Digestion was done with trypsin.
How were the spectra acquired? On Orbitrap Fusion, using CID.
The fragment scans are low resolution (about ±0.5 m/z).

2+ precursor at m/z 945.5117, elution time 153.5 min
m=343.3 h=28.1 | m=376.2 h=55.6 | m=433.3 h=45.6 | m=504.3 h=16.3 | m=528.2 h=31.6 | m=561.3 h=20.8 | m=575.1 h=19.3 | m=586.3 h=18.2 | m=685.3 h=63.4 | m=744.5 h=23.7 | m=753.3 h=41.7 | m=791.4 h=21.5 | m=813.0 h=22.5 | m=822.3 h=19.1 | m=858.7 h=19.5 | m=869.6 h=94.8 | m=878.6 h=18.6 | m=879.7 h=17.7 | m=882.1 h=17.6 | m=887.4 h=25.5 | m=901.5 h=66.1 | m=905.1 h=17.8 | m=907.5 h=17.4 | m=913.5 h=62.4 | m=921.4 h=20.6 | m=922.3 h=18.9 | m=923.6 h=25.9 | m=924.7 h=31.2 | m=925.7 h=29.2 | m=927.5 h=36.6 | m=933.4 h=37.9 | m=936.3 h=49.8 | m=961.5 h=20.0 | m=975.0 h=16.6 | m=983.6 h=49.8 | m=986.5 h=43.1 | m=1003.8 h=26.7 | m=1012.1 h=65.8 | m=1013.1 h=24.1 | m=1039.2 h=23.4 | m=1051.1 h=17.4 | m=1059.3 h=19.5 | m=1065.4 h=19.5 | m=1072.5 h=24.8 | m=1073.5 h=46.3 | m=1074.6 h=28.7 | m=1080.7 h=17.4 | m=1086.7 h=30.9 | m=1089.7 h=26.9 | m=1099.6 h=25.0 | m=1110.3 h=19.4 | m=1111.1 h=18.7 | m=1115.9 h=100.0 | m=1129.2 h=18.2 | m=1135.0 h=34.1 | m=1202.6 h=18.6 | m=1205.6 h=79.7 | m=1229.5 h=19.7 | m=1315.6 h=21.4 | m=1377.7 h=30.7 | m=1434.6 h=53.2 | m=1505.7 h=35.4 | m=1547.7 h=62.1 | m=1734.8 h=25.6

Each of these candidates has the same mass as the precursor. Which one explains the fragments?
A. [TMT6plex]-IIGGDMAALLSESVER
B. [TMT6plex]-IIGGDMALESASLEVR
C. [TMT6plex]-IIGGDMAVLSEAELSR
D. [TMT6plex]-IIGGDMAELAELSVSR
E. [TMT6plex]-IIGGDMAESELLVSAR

It is C, [TMT6plex]-IIGGDMAVLSEAELSR.

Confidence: 99%
Peak assignments: 343.3: b1, 504.3: y4, 575.1: y5, 685.3: b5, 791.4: y7, 887.4: b7, 936.3: p-H2O^2, 986.5: b8, 1099.6: b9, 1205.6: y11, 1315.6: b11, 1377.7: y13, 1434.6: y14, 1547.7: y15